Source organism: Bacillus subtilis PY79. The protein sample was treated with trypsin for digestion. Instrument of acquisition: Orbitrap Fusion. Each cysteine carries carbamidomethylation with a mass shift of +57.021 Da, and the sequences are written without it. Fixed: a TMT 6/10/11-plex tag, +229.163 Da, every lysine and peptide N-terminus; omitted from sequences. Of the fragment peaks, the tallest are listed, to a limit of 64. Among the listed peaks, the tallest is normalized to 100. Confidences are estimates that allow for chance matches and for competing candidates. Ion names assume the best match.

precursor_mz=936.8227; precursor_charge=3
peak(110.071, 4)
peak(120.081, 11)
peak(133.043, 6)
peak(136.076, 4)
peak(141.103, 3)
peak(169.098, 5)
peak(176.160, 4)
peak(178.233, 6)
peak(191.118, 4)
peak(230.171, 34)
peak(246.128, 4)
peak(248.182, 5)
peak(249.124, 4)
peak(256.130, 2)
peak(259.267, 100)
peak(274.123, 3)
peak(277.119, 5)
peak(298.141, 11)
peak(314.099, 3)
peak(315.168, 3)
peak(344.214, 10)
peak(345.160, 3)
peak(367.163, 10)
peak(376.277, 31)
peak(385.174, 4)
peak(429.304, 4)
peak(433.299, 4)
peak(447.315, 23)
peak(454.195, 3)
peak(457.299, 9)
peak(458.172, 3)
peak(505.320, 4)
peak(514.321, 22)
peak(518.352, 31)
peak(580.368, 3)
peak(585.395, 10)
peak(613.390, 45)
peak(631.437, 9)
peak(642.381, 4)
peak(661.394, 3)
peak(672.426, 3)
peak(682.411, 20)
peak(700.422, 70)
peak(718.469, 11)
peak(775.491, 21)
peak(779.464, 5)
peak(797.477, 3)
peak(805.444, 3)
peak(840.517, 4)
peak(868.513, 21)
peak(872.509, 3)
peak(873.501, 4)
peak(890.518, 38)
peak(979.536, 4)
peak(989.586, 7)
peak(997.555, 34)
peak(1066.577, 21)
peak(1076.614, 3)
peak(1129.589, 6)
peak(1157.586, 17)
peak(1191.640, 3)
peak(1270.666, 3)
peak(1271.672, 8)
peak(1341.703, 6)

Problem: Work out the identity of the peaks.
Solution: 376.277 = y1; 447.315 = y2; 518.352 = y3; 631.437 = y4; 718.469 = y5; 775.491 = y6; 890.518 = y7; 989.586 = y8; 1076.614 = y9; 1191.640 = y10; 344.214 = b1; 457.299 = b2; 514.321 = b3; 613.390 = b4; 700.422 = b5; 797.477 = b6; 868.513 = b7; 997.555 = b8; 1157.586 = b9; 1270.666 = b10; 1341.703 = b11; 872.509 = y7-18; 682.411 = b5-18; 779.464 = b6-18; 979.536 = b8-18; 429.304 = a2; 585.395 = a4; 672.426 = a5; 840.517 = a7; 1129.589 = a9; 141.103 = internal PA-28; 169.098 = internal PA; 246.128 = internal CL-28; 249.124 = internal FE-28; 256.130 = internal SPA; 274.123 = internal CL; 277.119 = internal FE; 298.141 = internal PAE; 345.160 = internal CLA; 385.174 = internal SPAE; 458.172 = internal PAEC; 120.081 = imm. F; 133.043 = imm. C(cam); 230.171 = intact tag

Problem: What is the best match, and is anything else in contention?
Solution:
- NLGVSPAECLAFEDSVN[+0.9840]GSIAAK | 99%

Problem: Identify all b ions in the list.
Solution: b1, b2, b3, b4, b5, b6, b7, b8, b9, b10 and b11.